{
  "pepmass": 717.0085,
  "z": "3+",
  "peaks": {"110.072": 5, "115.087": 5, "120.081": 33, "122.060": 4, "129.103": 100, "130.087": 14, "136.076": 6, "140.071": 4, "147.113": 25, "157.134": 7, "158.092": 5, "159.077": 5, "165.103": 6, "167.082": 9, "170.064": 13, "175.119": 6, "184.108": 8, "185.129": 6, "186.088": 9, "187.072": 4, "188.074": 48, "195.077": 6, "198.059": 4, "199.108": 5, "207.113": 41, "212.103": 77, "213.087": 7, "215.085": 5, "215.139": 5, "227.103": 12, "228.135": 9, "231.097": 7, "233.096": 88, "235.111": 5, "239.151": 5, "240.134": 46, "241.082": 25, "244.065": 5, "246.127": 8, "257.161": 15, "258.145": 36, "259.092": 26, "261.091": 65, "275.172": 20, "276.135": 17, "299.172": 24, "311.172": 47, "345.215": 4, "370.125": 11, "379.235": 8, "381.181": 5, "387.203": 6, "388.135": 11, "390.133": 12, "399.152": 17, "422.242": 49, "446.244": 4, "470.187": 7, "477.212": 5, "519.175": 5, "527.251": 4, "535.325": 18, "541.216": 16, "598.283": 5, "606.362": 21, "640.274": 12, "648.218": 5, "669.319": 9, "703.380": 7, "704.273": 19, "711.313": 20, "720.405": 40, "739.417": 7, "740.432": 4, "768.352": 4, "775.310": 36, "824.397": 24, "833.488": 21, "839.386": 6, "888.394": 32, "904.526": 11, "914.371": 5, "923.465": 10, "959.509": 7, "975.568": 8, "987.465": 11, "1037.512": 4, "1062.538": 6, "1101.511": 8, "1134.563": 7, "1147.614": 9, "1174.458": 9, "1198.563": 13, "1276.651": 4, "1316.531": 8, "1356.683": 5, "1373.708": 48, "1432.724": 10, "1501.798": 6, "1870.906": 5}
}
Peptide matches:
1) MEEEEKPEGDAALNALFQK | confident, 99%
Molecular formula: C92H145N23O34S; Theoretical neutral mass: 2148.0045 Da; Matched intensity: 48%; Order not fixed by the main ion series: M1-E2, G9-D10
Fragment annotation: immonium F 120.081, y1-H2O 129.103, y1-NH3 130.087, y1 147.113, a2 233.096, y2-H2O 257.161, y2-NH3 258.145, b2 261.091, y2 275.172, int. ALN 299.172, int. EEE-H2O 370.125, int. EEE 388.135, b3 390.133, int. PEGD 399.152, y3 422.242, int. PEGDA 470.187, b4 519.175, y4 535.325, y5 606.362, b5 648.218, y6-NH3 703.380, y6 720.405, y7 833.488, y8 904.526, y9 975.568, y11 1147.614, b10 1174.458, y12 1276.651, b12 1316.531, y13-NH3 1356.683, y13 1373.708, y14 1501.798, y17-H2O 1870.906

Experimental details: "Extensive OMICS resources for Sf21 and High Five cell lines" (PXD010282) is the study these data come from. Species in the dataset: Spodoptera frugiperda and Trichoplusia ni. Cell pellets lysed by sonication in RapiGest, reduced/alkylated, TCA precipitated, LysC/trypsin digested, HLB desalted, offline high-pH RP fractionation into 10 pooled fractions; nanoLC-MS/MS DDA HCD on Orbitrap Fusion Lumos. Recorded for this sample: strain: Sf21; material: cells; extract: tryptic peptides, high pH reversed-phase prefractionated; method: MaxQuant Andromeda peak list, HCD FTMS. Proteins were cut into peptides with trypsin. Fragment m/z values are singly charged equivalents where a charge could be assigned, and as recorded otherwise.